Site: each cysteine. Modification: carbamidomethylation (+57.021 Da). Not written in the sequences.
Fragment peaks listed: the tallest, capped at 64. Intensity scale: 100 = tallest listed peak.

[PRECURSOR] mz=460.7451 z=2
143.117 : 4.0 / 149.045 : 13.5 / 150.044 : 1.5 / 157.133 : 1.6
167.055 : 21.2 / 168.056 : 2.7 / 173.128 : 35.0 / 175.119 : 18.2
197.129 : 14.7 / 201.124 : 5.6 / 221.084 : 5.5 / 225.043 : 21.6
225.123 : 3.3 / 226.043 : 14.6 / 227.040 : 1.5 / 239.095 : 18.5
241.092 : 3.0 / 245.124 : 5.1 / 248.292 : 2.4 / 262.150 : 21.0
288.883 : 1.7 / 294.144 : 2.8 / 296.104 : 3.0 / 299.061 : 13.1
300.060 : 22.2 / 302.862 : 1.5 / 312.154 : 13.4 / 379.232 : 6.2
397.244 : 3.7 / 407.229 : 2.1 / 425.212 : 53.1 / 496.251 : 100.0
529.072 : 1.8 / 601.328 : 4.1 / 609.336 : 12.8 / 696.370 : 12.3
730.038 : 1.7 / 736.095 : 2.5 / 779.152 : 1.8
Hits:
1) (-17.03)-QISLAYSR: 0.99
Mods: cyclisation to pyroglutamate on the N-terminus
Elemental formula: C41H65N11O13
Precursor error: -0.7 ppm
Species: Caenorhabditis elegans
Peak labels:
175.119: y(1)
262.150: y(2)
425.212: y(3)
496.251: y(4)
609.336: y(5)
696.370: y(6)
225.123: b(2)
312.154: b(3)
245.124: y(2)-17
294.144: b(3)-18
407.229: b(4)-18
197.129: a(2)
173.128: internal-IS-28
201.124: internal-IS

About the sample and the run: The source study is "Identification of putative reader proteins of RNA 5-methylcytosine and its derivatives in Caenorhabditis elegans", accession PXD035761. Origin (species): Caenorhabditis elegans. Sample details: material: whole worm lysate, RNA bait pulldown; time: gravid adult; medium: NGM plates with E. coli HB101. Enzymatic digestion was performed using trypsin. Instrument = Q Exactive. Processing: isotope clusters collapsed and converted to charge 1; other peaks left as measured.